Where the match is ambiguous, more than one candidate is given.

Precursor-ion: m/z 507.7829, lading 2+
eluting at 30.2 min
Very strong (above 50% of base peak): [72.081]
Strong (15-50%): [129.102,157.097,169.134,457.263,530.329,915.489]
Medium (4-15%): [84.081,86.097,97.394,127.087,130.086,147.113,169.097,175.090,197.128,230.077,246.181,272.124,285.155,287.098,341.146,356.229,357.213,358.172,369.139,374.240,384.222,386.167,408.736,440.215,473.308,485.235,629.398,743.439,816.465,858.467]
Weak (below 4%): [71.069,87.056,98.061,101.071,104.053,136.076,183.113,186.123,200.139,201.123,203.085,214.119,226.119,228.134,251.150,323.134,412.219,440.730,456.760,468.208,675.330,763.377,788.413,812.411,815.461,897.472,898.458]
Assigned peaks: y1 = 147.113, y2 = 246.181, y3 = 374.240, y4 = 473.308, y5 = 530.329, y6 = 629.398, y7 = 743.439, y8 = 858.467, y9 = 915.489, b2 = 157.097, b3 = 272.124, b4 = 386.167, b5 = 485.235, y1-NH3 = 130.086, y3-H2O = 356.229, y3-NH3 = 357.213, y9-H2O = 897.472, y9-NH3 = 898.458, b4-NH3 = 369.139, b5-NH3 = 468.208, a2 = 129.102, a4 = 358.172, NV-CO internal = 186.123, VQ-CO internal = 200.139, NV internal = 214.119, VQ internal = 228.134, DN internal = 230.077, GVQ internal = 285.155, GDN internal = 287.098, VGVQ internal = 384.222, imm(V) = 72.081, imm(K-NH3) = 84.081, imm(N) = 87.056, imm(Q) = 101.071
Sequence: VGDNVGVQVK (prob. 99%)
Molecular formula: C43H75N13O15; Precursor mass error: +0.7 ppm; Backbone bonds with an ion: 9 of 9; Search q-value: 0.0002; Precursor neutral mass: 1013.551 Da

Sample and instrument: The analysed material came from Porites lobata. The sample: material: coral fragment; extract: host S9 post-mitochondrial protein fraction, tryptic digest. Enzyme: trypsin. Which instrument and fragmentation? Q Exactive and HCD.